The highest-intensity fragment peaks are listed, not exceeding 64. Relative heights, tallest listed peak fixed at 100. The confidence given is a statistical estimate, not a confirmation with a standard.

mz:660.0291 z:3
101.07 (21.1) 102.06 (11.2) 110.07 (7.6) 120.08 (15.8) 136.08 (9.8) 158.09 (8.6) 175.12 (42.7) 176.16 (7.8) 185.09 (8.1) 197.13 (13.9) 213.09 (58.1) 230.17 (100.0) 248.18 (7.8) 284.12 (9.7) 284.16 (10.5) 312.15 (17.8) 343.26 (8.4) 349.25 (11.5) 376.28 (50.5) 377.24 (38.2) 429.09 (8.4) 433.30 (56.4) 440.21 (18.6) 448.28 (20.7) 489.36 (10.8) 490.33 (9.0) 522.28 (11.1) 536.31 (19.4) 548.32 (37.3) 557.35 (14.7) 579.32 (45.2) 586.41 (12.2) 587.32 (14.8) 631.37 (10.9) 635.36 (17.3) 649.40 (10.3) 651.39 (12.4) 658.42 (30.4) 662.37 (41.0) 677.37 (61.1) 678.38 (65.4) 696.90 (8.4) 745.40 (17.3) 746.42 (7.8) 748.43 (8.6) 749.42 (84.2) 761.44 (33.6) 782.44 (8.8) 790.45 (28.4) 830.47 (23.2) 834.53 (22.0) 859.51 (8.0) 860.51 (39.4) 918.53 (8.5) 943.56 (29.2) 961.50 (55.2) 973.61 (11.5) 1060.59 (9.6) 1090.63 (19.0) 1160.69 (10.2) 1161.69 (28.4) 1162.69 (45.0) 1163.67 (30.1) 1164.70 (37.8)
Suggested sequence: [TMT6plex]-FAMVAPDVQIEDGK[TMT6plex]
Posterior probability: 99%
Other possibilities: nothing close
Mods: a TMT 6/10/11-plex tag on the N-terminus and a TMT 6/10/11-plex tag on K14 | Formula: C83[13C]8H146N18[15N]2O26S | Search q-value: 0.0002 | Source protein: SUMO-activating enzyme subunit 2 (Uba2, B1WC32) | Protein positions: 472-485 | Protein's organism: Rattus norvegicus | Neutral mass: 1977.065 Da
Peak identities: 376.28 (y1), 433.30 (y2), 548.32 (y3), 677.37 (y4), 790.45 (y5), 377.24 (b1), 448.28 (b2), 579.32 (b3), 678.38 (b4), 749.42 (b5), 961.50 (b7), 349.25 (a1), 284.12 (internal APD), 312.15 (internal PDV), 440.21 (internal PDVQ), 101.07 (Q immonium), 102.06 (E immonium), 120.08 (F immonium), 230.17 (cleaved tag)

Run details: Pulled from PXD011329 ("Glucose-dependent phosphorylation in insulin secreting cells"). The sample originates from Rattus norvegicus. The sample: strain: INS-1E; material: cell lysate; medium: Krebs-Ringer bicarbonate HEPES buffer; multiplexed conditions: high glucose 16.7 mM and low glucose 2.5 mM at 5, 30 and 60 min. Proteins were proteolysed with trypsin. The instrument used was LTQ Orbitrap Elite.